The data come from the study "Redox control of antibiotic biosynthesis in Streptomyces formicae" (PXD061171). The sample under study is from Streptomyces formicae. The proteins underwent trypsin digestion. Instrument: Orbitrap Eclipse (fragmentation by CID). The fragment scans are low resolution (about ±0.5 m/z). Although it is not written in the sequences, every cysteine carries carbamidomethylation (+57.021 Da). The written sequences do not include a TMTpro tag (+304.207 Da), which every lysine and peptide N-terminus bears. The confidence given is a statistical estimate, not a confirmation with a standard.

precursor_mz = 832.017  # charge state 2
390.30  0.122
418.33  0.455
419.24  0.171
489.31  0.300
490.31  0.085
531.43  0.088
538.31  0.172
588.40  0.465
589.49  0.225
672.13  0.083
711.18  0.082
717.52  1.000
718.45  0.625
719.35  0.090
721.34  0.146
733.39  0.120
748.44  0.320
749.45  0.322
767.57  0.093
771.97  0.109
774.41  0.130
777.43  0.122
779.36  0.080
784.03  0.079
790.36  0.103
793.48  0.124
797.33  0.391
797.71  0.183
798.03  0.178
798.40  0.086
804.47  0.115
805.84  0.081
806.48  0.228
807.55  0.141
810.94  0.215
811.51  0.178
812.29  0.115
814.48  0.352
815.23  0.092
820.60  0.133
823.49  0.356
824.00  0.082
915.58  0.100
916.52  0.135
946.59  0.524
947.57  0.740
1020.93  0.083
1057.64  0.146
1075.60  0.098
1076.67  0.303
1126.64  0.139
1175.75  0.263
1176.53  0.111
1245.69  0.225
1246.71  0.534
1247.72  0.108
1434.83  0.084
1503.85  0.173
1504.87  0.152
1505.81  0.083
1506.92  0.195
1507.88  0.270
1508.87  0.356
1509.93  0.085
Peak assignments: 390.30 a1; 418.33 b1; 419.24 b1 isotope; 489.31 b2; 490.31 b2 isotope; 538.31 y2; 588.40 b3; 589.49 b3 isotope; 717.52 b4; 748.44 y4; 814.48 b5; 823.49 p-H2O^2; 915.58 b6; 946.59 y6; 1057.64 y7-H2O; 1075.60 y7; 1245.69 y9
Match: IAVEPTPLSK (prob. 99%)
Modified residues: only the fixed ones; Molecular formula: C64[13C]14H133N13[15N]4O21; Share of listed intensity explained: 38%; Cleavages seen: 7 of 9; From protein: Large ribosomal subunit protein uL23 (rplW, A0A291QEF4)